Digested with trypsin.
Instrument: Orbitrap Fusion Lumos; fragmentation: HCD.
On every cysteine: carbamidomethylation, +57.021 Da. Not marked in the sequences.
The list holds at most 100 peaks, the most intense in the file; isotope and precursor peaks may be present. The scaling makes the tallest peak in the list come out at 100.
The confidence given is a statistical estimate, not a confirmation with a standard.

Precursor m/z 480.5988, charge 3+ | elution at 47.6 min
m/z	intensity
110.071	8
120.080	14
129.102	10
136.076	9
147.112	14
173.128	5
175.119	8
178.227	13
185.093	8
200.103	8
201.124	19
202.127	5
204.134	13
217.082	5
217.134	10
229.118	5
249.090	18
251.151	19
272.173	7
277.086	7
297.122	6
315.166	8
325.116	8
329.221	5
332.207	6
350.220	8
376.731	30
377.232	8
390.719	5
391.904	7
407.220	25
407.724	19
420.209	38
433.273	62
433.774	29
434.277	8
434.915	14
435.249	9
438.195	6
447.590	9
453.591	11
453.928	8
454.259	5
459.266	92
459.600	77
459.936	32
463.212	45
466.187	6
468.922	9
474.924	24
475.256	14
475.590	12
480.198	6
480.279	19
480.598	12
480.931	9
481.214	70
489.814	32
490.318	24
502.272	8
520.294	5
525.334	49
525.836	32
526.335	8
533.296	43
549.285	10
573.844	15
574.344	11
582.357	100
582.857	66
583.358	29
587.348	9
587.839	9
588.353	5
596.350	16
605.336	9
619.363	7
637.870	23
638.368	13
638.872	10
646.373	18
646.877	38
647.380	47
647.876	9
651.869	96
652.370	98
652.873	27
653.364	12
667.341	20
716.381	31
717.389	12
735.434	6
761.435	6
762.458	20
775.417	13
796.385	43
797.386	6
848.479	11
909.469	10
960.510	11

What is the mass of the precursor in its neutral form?
1438.775 Da, calculated as (m/z − 1.00728) × 3.

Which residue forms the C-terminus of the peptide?
R = arginine.

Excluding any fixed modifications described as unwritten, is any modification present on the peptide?
Yes. Modification entry: oxidation on M1.

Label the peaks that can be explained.
582.357	y(10)++
459.266	precursor-CH4SO+++
459.600	precursor-CH4SO+++ iso1
582.857	y(10)++ iso1
433.273	y(7)++
525.334	y(9)++
647.380	y(11)++ iso1
646.877	y(11)++
459.936	precursor-CH4SO+++ iso2
489.814	y(8)++
525.836	y(9)++ iso1
376.731	y(6)++
433.774	y(7)++ iso1
583.358	y(10)++ iso2
490.318	y(8)++ iso1
474.924	precursor-NH3+++
637.870	y(11)-H2O++
249.090	a(2)
596.350	y(5)
573.844	y(10)-NH3++
475.256	precursor-NH3+++ iso1
638.368	y(11)-H2O++ iso1
475.590	precursor-NH3+++ iso2
480.598	precursor+++
574.344	y(10)-NH3++ iso1
638.872	y(11)-H2O++ iso2
480.931	precursor+++ iso1
647.876	y(11)++ iso2
526.335	y(9)++ iso2
377.232	y(6)++ iso1
434.277	y(7)++ iso2
175.119	y(1)
277.086	b(2)
272.173	y(2)
735.434	y(6)-NH3

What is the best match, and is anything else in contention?
#1 M[Oxidation]ENALIRPINPR (99%)

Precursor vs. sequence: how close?
The mass error is +2.2 ppm, as the calculated m/z is 480.5978.

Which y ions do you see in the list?
y1, y2, y5, y6, y7, y8, y9, y10 and y11.

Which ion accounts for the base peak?
m/z 582.357 is due to y(10)++, that is, the last 10 residues (NALIRPINPR), charge 2+.